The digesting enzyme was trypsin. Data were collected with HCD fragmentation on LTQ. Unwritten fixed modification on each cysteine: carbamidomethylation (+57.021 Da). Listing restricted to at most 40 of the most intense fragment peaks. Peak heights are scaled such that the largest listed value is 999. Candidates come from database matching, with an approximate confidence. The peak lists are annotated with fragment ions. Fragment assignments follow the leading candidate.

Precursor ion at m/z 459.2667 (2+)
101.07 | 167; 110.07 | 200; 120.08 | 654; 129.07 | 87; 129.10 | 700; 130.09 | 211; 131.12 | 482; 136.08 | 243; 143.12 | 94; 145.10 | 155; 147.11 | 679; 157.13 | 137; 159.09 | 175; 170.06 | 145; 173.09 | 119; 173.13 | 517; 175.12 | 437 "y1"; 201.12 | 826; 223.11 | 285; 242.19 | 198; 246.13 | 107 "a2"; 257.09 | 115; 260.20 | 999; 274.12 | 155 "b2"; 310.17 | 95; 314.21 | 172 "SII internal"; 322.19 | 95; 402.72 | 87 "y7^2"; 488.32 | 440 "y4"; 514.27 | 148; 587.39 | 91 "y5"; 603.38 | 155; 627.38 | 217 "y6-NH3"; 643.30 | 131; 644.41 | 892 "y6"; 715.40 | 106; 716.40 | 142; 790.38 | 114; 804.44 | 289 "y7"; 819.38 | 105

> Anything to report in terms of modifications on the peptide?
No.

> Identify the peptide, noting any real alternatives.
LCGVSIIR, probability 99%

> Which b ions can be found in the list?
b2.

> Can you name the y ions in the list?
y1, y4, y5, y6 and y7.

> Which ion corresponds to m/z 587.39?
m/z 587.39 is y5: the last 5 residues (VSIIR), charge 1+.